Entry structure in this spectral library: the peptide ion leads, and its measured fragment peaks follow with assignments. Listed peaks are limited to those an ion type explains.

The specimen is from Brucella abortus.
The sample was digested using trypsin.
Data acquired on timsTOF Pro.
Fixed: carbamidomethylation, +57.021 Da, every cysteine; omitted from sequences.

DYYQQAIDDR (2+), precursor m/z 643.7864
m/z:251.105 | y:40 | assignment:a2+; m/z:290.147 | y:18 | assignment:y2+
m/z:405.166 | y:26 | assignment:y3+; m/z:589.291 | y:75 | assignment:y5+
m/z:700.324 | y:43 | assignment:y6-NH3+; m/z:717.355 | y:100 | assignment:y6+
m/z:828.386 | y:20 | assignment:y7-NH3+; m/z:845.414 | y:88 | assignment:y7+
m/z:1008.493 | y:10 | assignment:y8+
ID confidence: 99%

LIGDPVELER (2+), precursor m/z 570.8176
m/z:266.182 | y:3 | assignment:b3-H2O+; m/z:284.196 | y:13 | assignment:b3+
m/z:286.139 | y:3 | assignment:int IGD; m/z:381.214 | y:3 | assignment:b4-H2O+
m/z:399.221 | y:4 | assignment:b4+; m/z:400.226 | y:5 | assignment:y3-NH3+
m/z:420.714 | y:3 | assignment:y7-NH3++; m/z:429.215 | y:6 | assignment:y7++
m/z:514.285 | y:3 | assignment:y9++; m/z:546.281 | y:4 | assignment:y4+
m/z:562.314 | y:3 | assignment:prec-NH3++; m/z:645.362 | y:4 | assignment:y5+
m/z:742.409 | y:100 | assignment:y6+; m/z:857.442 | y:4 | assignment:y7+
m/z:914.458 | y:72 | assignment:y8+; m/z:1027.541 | y:20 | assignment:y9+
ID confidence: 99%